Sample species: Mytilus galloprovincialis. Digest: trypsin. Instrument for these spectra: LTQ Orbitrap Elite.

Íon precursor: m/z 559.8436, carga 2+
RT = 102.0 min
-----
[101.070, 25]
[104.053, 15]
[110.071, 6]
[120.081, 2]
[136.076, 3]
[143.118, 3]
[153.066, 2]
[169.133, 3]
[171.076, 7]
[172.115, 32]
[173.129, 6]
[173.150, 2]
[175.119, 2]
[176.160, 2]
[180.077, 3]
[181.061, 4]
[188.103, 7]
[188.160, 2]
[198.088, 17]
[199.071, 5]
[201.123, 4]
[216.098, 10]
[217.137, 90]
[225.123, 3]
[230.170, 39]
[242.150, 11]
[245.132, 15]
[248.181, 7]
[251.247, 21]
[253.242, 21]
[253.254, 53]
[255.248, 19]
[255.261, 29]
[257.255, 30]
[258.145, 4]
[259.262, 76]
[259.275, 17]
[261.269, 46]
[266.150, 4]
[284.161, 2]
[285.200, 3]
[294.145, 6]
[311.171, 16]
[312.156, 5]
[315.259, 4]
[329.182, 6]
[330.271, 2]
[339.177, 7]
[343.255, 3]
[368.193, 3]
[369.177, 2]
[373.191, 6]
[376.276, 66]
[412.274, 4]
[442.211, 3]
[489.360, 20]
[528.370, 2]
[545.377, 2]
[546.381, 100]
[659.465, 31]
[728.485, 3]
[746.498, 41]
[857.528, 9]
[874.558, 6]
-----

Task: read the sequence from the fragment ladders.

Precursor at m/z 559.8436 and 2+, hence neutral mass 1117.673 Da.

From a start of water plus a proton (19.018), the y ions read from the C-terminal end:
y1 376.276: +357.258 = K(+229.16)
y2 489.360: +113.084 = L/I
y3 546.381: +57.021 = G
y4 659.465: +113.084 = L/I
y5 746.498: +87.033 = S
y6 874.558: +128.060 = Q
From the final y ion to the whole peptide (MH+): 244.12 = a gap consistent with F + P, or L/I + M

b series, N-terminal end first, starting from the mass of a proton (1.007):
b2 245.132: +244.125 = a gap consistent with F + P, or L/I + M
b3 373.191: +128.059 = Q

The steps fix [244.125]QSLGLK(+229.16), where a mass stands for residues that they leave open. Each L may be isoleucine.

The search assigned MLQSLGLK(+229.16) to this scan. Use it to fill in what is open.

The gap of 244.125 is ML, calculated 244.125.
Calculated mass 1117.673 Da; observed 1117.673 Da.

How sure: 99%
Assigned peaks:
101.070: immonium Q
104.053: immonium M
173.129: SL-28 internal
188.103: QS-28 internal
198.088: QS-18 internal
201.123: SL internal
216.098: QS internal
217.137: a2
230.170: whole tag
242.150: LQ internal
245.132: b2
258.145: SLG internal
311.171: LQS-18 internal
329.182: LQS internal
373.191: b3
376.276: y1
442.211: b4-18
489.360: y2
528.370: y3-18
546.381: y3
659.465: y4
728.485: y5-18
746.498: y5
857.528: y6-17
874.558: y6